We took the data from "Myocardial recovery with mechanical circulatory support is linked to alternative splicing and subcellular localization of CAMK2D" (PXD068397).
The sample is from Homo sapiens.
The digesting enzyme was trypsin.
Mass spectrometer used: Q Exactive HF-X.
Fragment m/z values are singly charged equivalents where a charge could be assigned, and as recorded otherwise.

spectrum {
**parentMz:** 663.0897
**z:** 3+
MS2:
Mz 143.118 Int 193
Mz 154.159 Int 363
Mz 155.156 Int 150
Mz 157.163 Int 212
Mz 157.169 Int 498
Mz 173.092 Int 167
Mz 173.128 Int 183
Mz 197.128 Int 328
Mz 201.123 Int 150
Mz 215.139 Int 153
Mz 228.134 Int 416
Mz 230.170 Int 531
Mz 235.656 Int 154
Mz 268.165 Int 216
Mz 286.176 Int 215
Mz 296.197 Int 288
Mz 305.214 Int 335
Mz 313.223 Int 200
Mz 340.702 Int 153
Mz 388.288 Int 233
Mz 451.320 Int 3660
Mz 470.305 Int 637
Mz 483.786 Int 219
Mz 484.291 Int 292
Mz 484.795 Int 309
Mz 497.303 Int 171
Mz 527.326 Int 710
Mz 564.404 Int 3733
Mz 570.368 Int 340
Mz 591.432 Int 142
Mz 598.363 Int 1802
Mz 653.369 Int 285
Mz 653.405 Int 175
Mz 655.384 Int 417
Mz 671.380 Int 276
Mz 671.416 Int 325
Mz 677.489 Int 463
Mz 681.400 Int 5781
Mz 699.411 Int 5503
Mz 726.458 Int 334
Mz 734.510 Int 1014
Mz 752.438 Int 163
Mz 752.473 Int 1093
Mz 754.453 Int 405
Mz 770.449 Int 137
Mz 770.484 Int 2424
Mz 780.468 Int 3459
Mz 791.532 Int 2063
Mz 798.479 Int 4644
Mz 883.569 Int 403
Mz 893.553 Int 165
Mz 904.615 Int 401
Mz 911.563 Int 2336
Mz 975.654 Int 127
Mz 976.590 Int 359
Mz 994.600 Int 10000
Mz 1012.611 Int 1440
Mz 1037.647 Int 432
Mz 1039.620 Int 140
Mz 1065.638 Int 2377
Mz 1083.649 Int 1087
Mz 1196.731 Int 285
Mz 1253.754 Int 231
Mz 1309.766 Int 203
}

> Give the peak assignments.
994.600 (b7-H2O), 681.400 (b4-H2O), 699.411 (b4), 798.479 (b5), 564.404 (y2), 451.320 (y1), 780.468 (b5-H2O), 770.484 (a5), 1065.638 (b8-H2O), 911.563 (b6), 791.532 (y5), 1012.611 (b7), 1083.649 (b8), 734.510 (y4), 677.489 (y3), 228.134 (LGG internal), 883.569 (a6), 904.615 (y6), 305.214 (cleaved tag), 197.128 (LT-H2O internal), 671.416 (a4), 1196.731 (b9), 1253.754 (b10), 268.165 (LTA-H2O internal), 286.176 (LTA internal), 173.128 (TV-CO internal), 173.092 (TA internal), 893.553 (b6-H2O), 215.139 (LT internal), 201.123 (TV internal), 975.654 (y7)

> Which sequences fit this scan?
[+304.2071]-HGTVVLTALGGILK[+304.2071] [95%]

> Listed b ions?
b4, b5, b6, b7, b8, b9 and b10.

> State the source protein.
Myoglobin (MB, P68082, Equus caballus), residues 65 to 78.

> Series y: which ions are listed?
y1, y2, y3, y4, y5, y6 and y7.

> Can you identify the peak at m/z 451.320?
m/z 451.320, ion y1, the last residue (K), charge 1+.